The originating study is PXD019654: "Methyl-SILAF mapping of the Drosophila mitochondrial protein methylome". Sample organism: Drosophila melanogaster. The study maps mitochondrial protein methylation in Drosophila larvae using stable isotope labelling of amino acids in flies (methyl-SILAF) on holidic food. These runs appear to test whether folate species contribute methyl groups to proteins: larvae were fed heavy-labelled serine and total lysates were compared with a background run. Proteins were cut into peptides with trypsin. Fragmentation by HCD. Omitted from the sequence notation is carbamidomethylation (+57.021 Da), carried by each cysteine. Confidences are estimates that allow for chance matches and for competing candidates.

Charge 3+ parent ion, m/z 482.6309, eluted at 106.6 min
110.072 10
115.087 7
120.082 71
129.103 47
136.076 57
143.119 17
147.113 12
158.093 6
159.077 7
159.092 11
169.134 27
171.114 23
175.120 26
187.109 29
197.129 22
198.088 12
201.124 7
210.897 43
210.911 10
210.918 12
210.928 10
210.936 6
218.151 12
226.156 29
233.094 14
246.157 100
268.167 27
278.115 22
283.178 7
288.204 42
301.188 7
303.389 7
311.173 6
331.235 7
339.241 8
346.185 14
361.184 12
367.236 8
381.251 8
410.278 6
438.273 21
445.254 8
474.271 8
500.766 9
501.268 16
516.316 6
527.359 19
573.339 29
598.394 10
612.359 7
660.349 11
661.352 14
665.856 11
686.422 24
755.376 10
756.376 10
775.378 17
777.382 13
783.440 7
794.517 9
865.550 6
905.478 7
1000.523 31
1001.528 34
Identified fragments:
| m/z | ion |
|---|---|
| 129.103 | y1-18 |
| 147.113 | y1 |
| 187.109 | a2 |
| 201.124 | y2-17 |
| 218.151 | y2 |
| 331.235 | y3 |
| 527.359 | y5 |
| 598.394 | y6 |
| 794.517 | y8 |
| 865.550 | y9 |
Suggested sequence: DVPVAVAPVAPVLAK
How sure: high
Next best: none
Modifications: none
Theoretical neutral mass: 1444.8654 Da
Error: +3.8 ppm
Share of listed intensity explained: 14%
Bonds covered: 7 of 14
From protein: Cuticular protein 64Ad (Cpr64Ad, Q9VZF9)
Species: Drosophila melanogaster
Residues whose order the peaks leave open: D1-V6, P8-V9, P11-V12